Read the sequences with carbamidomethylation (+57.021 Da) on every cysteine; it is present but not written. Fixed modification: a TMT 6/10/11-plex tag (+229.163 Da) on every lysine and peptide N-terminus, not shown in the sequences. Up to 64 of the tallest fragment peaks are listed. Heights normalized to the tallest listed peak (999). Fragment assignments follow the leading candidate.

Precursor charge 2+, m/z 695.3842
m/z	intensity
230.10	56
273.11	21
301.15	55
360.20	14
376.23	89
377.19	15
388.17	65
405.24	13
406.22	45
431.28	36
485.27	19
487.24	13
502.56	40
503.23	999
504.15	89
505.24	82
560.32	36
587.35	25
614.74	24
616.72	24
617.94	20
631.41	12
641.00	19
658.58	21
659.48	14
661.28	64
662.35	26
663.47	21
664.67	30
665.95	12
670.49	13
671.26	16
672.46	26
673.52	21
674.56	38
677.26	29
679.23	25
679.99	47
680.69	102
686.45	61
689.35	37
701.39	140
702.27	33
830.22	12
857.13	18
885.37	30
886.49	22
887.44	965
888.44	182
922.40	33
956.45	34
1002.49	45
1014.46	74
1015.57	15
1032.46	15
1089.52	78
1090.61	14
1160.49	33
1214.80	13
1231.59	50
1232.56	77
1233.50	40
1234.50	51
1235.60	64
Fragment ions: 376.23 is y1, 505.24 is y2, 701.39 is y4, 887.44 is y6, 1002.49 is y7, 1089.52 is y8, 301.15 is b1, 388.17 is b2, 503.23 is b3, 560.32 is b4, 689.35 is b5, 885.37 is b7, 1014.46 is b8, 587.35 is y3-17, 671.26 is b5-18, 273.11 is a1, 360.20 is a2, 661.28 is a5, 686.45 is precursor-18^2+, 377.19 is y1 13C, 504.15 is b3 13C, 702.27 is y4 13C, 886.49 is b7 13C, 888.44 is y6 13C, 1015.57 is b8 13C, 1090.61 is y8 13C
What it could be:
#1 ASN[Deamidated]GEPVEK (0.98)
Modified residues: deamidation on N3
Theoretical neutral mass: 1388.7553 Da
Error: -1.0 ppm
Matched intensity: 73%
Bonds covered: 7 of 8
From protein: Migration and invasion enhancer 1 (Mien1, Q9CQ86)
Organism: Mus musculus
Precursor neutral mass: 1388.754 Da

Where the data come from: In terms of species, the sample is from Mus musculus. The digesting enzyme was trypsin. Measured on Orbitrap Fusion Lumos (CID). Fragments were measured at unit resolution, so match them within 0.5 m/z.